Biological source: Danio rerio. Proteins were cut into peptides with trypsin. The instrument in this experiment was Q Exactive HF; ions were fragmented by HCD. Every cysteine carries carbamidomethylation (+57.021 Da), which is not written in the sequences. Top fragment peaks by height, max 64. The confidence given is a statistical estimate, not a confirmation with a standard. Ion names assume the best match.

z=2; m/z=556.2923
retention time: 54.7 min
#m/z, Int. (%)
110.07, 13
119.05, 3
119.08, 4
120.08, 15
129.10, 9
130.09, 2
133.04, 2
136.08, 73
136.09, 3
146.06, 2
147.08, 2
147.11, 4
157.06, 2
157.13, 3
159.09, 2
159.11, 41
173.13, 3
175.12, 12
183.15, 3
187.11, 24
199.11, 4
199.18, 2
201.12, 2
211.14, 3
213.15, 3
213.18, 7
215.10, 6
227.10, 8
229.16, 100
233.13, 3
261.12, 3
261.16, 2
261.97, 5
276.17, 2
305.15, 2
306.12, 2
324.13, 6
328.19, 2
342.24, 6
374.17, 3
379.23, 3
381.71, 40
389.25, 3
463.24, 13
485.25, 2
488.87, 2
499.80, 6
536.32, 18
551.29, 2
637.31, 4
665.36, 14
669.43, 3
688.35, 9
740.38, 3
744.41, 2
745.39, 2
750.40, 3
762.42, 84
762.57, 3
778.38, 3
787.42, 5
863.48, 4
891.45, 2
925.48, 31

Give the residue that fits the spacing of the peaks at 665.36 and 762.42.
The residue mass of proline (P) is 97.05, which matches the gap of 97.06.

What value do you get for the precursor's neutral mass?
Evaluating 2 × (m/z − 1.00728) gives 1110.570 Da.

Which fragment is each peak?
y1+ +R = 175.12; y2+ +T = 276.17; y3+ +L = 389.25; y4+ +F = 536.32; y5+ +E = 665.36; y6+ +P = 762.42; y6++ = 381.71; y7+ +Y = 925.48; y7++ = 463.24; b2+ +SV = 187.11; y6-H2O+ = 744.41; y6-NH3+ = 745.39; a2+ = 159.11; internal-PE-CO = 199.11; internal-PE = 227.10; internal-YP-CO = 233.13; internal-YP = 261.12; internal-FL = 261.16; internal-PEF = 374.17; imm(F) = 120.08; imm(Y) = 136.08

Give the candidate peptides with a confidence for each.
SVYPEFLTR (secure, 99%)

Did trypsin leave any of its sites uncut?
Zero missed sites.

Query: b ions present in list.
b2.

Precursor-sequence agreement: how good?
With a calculated m/z of 556.2928, the error comes to -0.8 ppm.